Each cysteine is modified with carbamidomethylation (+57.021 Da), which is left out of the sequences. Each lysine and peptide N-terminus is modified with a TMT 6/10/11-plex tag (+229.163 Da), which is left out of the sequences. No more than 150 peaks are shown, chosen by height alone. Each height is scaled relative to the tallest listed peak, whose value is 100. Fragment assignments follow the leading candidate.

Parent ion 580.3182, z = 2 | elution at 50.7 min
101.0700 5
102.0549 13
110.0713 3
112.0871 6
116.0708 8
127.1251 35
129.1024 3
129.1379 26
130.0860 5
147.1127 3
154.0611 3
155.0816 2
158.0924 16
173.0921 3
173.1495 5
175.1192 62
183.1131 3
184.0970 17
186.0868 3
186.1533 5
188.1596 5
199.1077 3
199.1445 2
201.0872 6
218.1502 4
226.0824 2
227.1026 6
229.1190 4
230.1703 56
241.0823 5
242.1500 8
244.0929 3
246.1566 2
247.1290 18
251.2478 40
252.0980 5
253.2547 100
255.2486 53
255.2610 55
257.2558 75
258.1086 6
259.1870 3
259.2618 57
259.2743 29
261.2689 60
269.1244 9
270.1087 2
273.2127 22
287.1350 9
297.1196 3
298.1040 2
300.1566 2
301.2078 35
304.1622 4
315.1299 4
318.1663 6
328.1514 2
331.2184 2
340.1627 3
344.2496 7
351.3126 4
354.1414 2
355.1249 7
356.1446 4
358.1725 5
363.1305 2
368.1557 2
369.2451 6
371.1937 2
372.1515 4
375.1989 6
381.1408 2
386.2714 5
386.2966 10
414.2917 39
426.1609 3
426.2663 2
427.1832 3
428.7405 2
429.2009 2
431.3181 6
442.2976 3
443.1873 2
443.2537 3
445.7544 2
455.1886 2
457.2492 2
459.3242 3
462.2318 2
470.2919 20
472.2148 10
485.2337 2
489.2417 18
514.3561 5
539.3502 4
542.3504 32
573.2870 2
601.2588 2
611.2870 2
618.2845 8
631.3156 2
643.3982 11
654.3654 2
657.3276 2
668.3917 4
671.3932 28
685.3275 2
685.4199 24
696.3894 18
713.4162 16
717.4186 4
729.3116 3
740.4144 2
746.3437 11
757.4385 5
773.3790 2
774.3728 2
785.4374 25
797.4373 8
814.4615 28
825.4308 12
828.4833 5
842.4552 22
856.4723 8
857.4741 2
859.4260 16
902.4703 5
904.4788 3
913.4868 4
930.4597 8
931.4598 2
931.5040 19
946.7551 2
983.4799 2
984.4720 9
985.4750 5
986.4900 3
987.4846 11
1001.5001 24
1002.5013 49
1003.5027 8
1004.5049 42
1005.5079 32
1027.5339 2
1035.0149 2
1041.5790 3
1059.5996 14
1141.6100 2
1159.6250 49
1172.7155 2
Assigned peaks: y1 175.1192; tag ion 230.1703; p 1159.6250; b2 414.2917; tag reporter 127.1251; b1 301.2078; b3 542.3504; b4 671.3932; tag reporter 129.1379; b5 785.4374; a1 273.2127; y4 489.2417; y7 859.4260; y1-NH3 158.0924; Imm-E 102.0549; y6 746.3437; a4 643.3982; a2 386.2966; y4-NH3 472.2148; y2-NH3 287.1350; y5 618.2845; b6 856.4723; Imm-R-NH3 112.0871; y3 375.1989; a5 757.4385; y3-NH3 358.1725; a6 828.4833; a3 514.3561; Imm-Q 101.0700; int(QEN) 372.1515; int(ENA) 315.1299; y2 304.1622; y6-NH3 729.3116; int(ENA-H2O) 297.1196; int(IQE) 371.1937; int(IQEN) 485.2337; y5-NH3 601.2588; int(QENA) 443.1873; b4-NH3 654.3654; int(QEN-H2O) 354.1414; b6 iso1 857.4741
Match: AIQENAER
Chance of being right: 99%
Formula: C45[13C]4H83N14[15N]O17
Calculated monoisotopic mass: 1158.6196 Da
Precursor error: +1.9 ppm
Matched intensity: 35%
Source protein: Tudor domain-containing protein 1/4/6/7 (MGAL_10B084163, A0A8B6FHM3)
Residues: 435-442
Species: Mytilus galloprovincialis
Residues the ladder does not order: none

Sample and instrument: organism=Mytilus galloprovincialis. The sample: material: oocytes; multiplexed conditions: seawater control, DMSO 1.5 M, ethylene glycol 1.5 M, each cryoprotectant with flash freezing or monitored slow freezing; fraction: 1. Peptides were produced with trypsin as the protease. Recorded on LTQ Orbitrap Elite.